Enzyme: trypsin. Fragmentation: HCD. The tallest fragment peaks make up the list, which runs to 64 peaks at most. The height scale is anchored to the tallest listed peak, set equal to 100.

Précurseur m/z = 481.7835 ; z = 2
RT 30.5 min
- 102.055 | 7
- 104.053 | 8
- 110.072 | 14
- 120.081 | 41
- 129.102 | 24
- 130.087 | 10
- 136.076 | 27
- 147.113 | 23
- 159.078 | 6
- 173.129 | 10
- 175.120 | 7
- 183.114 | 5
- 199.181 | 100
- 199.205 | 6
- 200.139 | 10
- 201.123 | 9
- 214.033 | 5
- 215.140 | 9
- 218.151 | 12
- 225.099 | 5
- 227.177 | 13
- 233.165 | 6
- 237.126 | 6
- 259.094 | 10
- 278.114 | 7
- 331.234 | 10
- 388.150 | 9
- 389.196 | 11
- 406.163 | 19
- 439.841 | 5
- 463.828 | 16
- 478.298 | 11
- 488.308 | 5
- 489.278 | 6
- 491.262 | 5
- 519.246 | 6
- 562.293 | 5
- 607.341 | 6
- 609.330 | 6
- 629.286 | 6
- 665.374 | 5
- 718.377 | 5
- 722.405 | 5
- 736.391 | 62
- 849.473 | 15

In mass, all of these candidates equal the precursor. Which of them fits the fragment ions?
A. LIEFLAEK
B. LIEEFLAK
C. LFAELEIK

The peptide is LIEEFLAK (B).

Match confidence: 99%
Peak labels:
147.113: y1
218.151: y2
331.234: y3
478.298: y4
607.341: y5
736.391: y6
849.473: y7
227.177: b2
129.102: y1-H2O
130.087: y1-NH3
200.139: y2-H2O
201.123: y2-NH3
718.377: y6-H2O
199.181: a2
259.094: internal-EE
388.150: internal-EEF-H2O
406.163: internal-EEF
519.246: internal-IEEF
102.055: imm(E)
120.081: imm(F)